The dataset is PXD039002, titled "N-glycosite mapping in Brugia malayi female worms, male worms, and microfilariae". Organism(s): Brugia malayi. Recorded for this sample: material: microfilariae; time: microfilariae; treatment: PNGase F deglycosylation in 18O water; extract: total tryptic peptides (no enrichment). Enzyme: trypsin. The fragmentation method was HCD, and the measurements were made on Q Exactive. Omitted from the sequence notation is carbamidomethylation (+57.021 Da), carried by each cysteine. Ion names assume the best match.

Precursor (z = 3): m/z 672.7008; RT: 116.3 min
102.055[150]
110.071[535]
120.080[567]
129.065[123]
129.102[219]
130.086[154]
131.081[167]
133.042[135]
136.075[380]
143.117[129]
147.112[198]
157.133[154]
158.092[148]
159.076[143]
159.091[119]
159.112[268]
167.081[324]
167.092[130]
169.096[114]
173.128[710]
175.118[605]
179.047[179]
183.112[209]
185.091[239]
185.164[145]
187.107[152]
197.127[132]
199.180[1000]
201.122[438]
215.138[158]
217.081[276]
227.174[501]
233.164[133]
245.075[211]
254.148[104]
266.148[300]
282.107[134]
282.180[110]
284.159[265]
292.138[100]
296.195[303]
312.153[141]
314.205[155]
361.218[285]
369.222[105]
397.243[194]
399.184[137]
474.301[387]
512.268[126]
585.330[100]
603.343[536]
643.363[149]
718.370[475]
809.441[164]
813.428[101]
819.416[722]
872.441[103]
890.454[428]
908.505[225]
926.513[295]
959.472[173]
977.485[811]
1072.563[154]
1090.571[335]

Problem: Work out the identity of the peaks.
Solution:
- y1, 175.12
- y3, 361.22
- y4, 474.30
- y5, 603.34
- y6, 718.37
- y7, 819.42
- y8, 890.45
- y9, 977.49
- y10, 1090.57
- b2, 227.17
- b3, 314.21
- b6, 643.36
- b9, 926.51
- y1-NH3, 158.09
- y5-H2O, 585.33
- y8-H2O, 872.44
- y9-H2O, 959.47
- y10-H2O, 1072.56
- b3-H2O, 296.20
- b8-H2O, 809.44
- b9-H2O, 908.51
- a2, 199.18
- internal-SA-CO, 131.08
- internal-SA, 159.08
- internal-SV-CO, 159.11
- internal-PS-H2O, 167.08
- internal-SV-H2O, 169.10
- internal-LS-CO, 173.13
- internal-LS-H2O, 183.11
- internal-PS, 185.09
- internal-SV, 187.11
- internal-LT-H2O, 197.13
- internal-LS, 201.12
- internal-LT, 215.14
- internal-TD, 217.08
- internal-DE, 245.08
- internal-PSV-H2O, 266.15
- internal-PSV, 284.16
- internal-PSVL, 397.24
- internal-DPSV, 399.18
- E immonium, 102.06

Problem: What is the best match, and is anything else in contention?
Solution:
#1 LLSLTDPSVLSATDELSVR (prob. 0.99)

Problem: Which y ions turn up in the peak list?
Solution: y1, y3, y4, y5, y6, y7, y8, y9 and y10.

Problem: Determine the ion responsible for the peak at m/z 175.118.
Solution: mz=175.118; ion=y1; description=the last residue (R), charge 1+

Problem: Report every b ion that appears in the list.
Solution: b2, b3, b6 and b9.